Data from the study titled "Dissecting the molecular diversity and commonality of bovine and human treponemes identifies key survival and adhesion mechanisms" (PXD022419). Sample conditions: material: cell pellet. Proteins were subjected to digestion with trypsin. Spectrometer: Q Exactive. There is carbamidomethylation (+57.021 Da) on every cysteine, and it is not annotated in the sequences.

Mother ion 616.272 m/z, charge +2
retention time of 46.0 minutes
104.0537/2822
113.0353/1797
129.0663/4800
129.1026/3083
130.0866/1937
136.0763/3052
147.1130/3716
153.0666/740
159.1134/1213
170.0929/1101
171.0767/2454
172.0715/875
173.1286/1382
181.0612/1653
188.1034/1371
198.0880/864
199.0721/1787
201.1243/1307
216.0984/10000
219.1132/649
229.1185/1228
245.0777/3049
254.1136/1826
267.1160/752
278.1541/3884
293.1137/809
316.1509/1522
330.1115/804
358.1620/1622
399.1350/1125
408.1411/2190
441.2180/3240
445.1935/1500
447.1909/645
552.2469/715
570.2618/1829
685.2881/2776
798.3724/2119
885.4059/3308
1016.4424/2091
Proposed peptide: TNMSLDEYMK (99%)
Mods: none | Molecular formula: C51H82N12O19S2 | Calculated monoisotopic mass: 1230.5261 Da | Precursor neutral mass: 1230.529 Da | Order not shown by the fragments: T1-N2
Annotated peaks: 104.0537 is immonium M, 129.1026 is y1-18, 130.0866 is y1-17, 136.0763 is immonium Y, 147.1130 is y1, 173.1286 is int SL-28, 188.1034 is a2, 198.0880 is b2-18, 199.0721 is b2-17, 201.1243 is int SL, 216.0984 is b2, 229.1185 is int LD, 245.0777 is int DE, 278.1541 is y2, 293.1137 is int EY, 316.1509 is int SLD, 330.1115 is b3-17, 358.1620 is int LDE, 408.1411 is int DEY, 441.2180 is y3, 445.1935 is int SLDE, 447.1909 is int MSLD, 552.2469 is y4-18, 570.2618 is y4, 685.2881 is y5, 798.3724 is y6, 885.4059 is y7, 1016.4424 is y8